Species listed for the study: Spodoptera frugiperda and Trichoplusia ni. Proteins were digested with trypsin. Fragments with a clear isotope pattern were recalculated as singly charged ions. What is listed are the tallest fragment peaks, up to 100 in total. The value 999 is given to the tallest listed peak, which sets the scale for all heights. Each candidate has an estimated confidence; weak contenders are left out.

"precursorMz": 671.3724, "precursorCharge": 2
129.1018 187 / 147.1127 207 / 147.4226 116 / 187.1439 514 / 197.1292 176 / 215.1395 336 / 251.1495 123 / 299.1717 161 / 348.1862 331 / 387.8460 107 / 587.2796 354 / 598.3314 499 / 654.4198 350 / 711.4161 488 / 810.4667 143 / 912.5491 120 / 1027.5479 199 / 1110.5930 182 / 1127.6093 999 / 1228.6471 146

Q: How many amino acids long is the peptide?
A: 12 residues in total.

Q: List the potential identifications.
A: {"ITTDTVLHISNK": "99%"}

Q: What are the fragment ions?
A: 1127.6093 = y10 | 187.1439 = a2 | 598.3314 = y5 | 711.4161 = y6 | 215.1395 = b2 | 348.1862 = y3 | 147.1127 = y1 | 129.1018 = y1-H2O | 1110.5930 = y10-NH3 | 197.1292 = b2-H2O | 1228.6471 = y11 | 251.1495 = LH internal

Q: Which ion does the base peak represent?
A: Ion y10 is the peak at m/z 1127.6093: the last 10 residues (TDTVLHISNK), charge 1+.

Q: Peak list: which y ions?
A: y1, y3, y5, y6, y10 and y11.

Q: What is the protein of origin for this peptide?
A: Uncharacterized protein LOC113498762 (LOC113498762, A0A7E5W2H5, Trichoplusia ni), residues 41 to 52.